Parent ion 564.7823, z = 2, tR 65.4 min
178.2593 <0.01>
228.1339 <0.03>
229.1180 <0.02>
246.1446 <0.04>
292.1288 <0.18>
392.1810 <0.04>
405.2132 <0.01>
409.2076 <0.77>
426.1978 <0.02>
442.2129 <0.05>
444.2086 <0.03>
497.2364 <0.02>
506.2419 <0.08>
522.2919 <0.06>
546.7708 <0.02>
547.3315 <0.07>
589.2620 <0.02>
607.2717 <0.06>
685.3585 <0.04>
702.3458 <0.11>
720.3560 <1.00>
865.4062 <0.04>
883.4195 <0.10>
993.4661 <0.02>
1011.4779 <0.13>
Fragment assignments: 246.1446 y2, 409.2076 y3, 522.2919 y4, 685.3585 y5, 229.1180 b2, 444.2086 b4, 607.2717 b5, 720.3560 b6, 883.4195 b7, 1011.4779 b8, 228.1339 y2-18, 392.1810 y3-17, 426.1978 b4-18, 589.2620 b5-18, 702.3458 b6-18, 865.4062 b7-18, 993.4661 b8-18, 292.1288 internal QY, 405.2132 internal QYI
Putative peptide: EVSQYIYQV
ID confidence: high
Not ruled out: nothing close
Calculated monoisotopic mass: 1127.5499 Da
Mass error: +0.1 ppm
Cleavages seen: 6 of 8
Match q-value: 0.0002
Observed mass: 1127.550 Da

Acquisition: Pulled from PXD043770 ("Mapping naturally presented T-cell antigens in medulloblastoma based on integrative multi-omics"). The sample was taken from Homo sapiens. The sample: material: brain tumor tissue; clinical group: medulloblastoma; extract: HLA class I immunoprecipitation (W6/32). Protease treatment was omitted before the peptides were measured. Spectra were recorded on Orbitrap Fusion Lumos using CID fragmentation.